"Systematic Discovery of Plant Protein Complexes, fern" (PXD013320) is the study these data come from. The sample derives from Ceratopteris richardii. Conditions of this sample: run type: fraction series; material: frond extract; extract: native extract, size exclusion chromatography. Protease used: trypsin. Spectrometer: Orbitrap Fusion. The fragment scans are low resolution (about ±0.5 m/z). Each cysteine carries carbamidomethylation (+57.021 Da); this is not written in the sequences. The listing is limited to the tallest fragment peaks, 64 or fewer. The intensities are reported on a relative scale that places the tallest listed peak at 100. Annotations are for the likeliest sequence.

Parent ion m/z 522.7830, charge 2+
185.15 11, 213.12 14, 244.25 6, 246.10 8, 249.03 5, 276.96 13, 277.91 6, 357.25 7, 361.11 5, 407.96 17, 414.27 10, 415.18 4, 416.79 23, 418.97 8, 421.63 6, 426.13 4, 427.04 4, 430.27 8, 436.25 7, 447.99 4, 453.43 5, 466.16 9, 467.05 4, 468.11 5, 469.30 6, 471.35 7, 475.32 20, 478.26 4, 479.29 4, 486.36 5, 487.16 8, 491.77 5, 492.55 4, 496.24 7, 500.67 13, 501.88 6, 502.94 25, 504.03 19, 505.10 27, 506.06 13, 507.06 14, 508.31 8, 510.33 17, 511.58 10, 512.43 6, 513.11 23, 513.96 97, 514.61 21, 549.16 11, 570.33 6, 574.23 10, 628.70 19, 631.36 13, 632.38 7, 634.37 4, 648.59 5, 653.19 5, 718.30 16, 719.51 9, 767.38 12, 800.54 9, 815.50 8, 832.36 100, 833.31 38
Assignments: 185.15 a2; 213.12 b2; 361.11 y2; 414.27 b4; 416.79 y7++; 466.16 y8++; 471.35 b5; 475.32 y3; 513.96 precursor-H2O++; 570.33 b6; 574.23 y4; 631.36 y5; 632.38 y5 13C; 718.30 y6; 832.36 y7; 833.31 y7 13C
Proposed peptides:
  LVNSGVNWR, very strong
Modifications: none; Molecular formula: C46H73N15O13; Calculated monoisotopic mass: 1043.5512 Da; Bond coverage: 7 of 8; From protein: L-ascorbate peroxidase (KP509_30G012400, A0A8T2R1X7); Protein positions: 352-360; Protein's organism: Ceratopteris richardii; Observed mass: 1043.551 Da; Residues the ladder does not order: W8-R9